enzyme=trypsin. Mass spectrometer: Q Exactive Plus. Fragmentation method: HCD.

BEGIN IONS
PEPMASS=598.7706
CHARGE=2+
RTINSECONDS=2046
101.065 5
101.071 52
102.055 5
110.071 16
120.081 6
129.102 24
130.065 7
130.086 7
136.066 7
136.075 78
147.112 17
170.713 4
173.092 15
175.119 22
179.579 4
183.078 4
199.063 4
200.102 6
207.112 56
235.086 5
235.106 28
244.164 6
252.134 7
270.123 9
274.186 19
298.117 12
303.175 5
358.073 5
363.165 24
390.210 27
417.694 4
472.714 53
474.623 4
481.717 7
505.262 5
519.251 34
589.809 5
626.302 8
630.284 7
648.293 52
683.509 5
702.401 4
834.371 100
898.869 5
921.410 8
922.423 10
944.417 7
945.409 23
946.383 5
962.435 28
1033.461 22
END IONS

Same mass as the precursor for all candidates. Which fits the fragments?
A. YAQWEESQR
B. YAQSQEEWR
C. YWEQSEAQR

Option: A; peptide: YAQWEESQR. Match counts for b and y ions: 12 for A, 8 for B and 4 for C.

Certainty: confident
Marked peaks: 175.119 is y1, 303.175 is y2, 390.210 is y3, 519.251 is y4, 648.293 is y5, 834.371 is y6, 417.694 is y6^2, 962.435 is y7, 481.717 is y7^2, 1033.461 is y8, 235.106 is b2, 363.165 is b3, 630.284 is y5-H2O, 944.417 is y7-H2O, 945.409 is y7-NH3, 472.714 is y7-H2O^2, 207.112 is a2, 200.102 is internal AQ, 101.071 is immonium Q, 102.055 is immonium E, 136.075 is immonium Y